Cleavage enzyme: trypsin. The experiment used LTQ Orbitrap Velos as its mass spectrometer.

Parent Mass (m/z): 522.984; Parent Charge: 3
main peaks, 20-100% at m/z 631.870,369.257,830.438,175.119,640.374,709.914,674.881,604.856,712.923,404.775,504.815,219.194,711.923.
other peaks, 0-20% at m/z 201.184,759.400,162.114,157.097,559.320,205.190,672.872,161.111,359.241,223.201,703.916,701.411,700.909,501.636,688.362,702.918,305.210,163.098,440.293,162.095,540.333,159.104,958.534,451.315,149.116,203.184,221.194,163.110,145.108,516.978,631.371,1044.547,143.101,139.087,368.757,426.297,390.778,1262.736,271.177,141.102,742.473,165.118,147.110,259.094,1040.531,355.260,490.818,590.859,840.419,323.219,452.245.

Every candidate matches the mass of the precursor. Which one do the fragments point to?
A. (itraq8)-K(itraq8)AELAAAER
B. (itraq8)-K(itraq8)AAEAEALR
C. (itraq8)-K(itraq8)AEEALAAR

B
How many b and y ions match? 5 for A, 13 for B and 5 for C.

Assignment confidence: 99%
Annotated peaks: 175.119 is y1, 359.241 is y3, 559.320 is y5, 688.362 is y6, 759.400 is y7, 830.438 is y8, 369.257 is b1 2+, 404.775 is b2 2+, 440.293 is b3 2+, 504.815 is b4 2+, 540.333 is b5 2+, 604.856 is b6 2+, 640.374 is b7 2+, 271.177 is y2-NH3, 1262.736 is b7-NH3, 631.371 is b7-H2O 2+, 631.870 is b7-NH3 2+, 516.978 is precursor-H2O 3+, 305.210 is intact tag